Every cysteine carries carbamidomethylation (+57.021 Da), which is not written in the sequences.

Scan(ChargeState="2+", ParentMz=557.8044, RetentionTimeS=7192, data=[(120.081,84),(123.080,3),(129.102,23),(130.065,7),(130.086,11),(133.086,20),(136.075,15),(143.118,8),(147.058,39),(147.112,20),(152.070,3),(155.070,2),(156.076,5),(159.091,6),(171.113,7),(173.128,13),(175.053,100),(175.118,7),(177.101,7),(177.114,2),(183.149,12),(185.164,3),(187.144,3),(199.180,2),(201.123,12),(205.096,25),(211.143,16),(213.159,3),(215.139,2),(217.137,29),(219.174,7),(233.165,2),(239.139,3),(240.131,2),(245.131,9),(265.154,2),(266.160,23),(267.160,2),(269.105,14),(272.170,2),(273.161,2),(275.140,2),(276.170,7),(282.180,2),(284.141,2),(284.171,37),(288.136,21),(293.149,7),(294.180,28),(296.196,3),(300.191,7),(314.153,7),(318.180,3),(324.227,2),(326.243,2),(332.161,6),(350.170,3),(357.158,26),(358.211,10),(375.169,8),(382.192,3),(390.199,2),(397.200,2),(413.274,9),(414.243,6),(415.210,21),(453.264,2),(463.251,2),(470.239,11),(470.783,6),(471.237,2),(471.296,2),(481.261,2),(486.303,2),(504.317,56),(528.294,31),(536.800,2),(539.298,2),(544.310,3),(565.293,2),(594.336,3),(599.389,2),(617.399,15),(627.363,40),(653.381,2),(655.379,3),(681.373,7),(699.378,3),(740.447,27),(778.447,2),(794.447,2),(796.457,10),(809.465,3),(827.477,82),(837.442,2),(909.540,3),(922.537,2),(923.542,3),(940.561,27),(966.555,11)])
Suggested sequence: (carb)-MLSLVLMHK
Chance of being right: 90%
Chemical formula: C49H87N13O12S2
Calculated monoisotopic mass: 1113.6039 Da
Mass error: -8.6 ppm
Backbone bonds with an ion: 8 of 8
From protein: Serine/threonine-protein kinase mTOR (MTOR, P42345)
Precursor neutral mass: 1113.594 Da
Order taken from the database: none
Fragment matches: y_1 147.112, y_2 284.171, y_3 415.210, y_4 528.294, y_5 627.363, y_6 740.447, y_7 827.477, y_7++ 414.243, y_8 940.561, y_8++ 470.783, b_1 175.053, b_2 288.136, b_3 375.169, y_1-H2O 129.102, y_1-NH3 130.086, y_2-H2O 266.160, y_3-H2O 397.200, y_7-H2O 809.465, y_8-NH3 923.542, b_3-H2O 357.158, b_4-H2O 470.239, a_1 147.058, int LS-CO 173.128, int LV-CO 185.164, int LS 201.123, int LV 213.159, int LM-CO 217.137, int LM 245.131, int MH 269.105, int SLV-H2O 282.180, int SLV 300.191, int LVL 326.243, int LMH 382.192, int LSLV 413.274, int VLMH 481.261

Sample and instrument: The sample is from Homo sapiens. Experimental condition: run type: fraction series; strain: HEK293; material: cells; dose: 1 mg peptide; fraction: 06. Digestion protease: trypsin. Frag. method: HCD.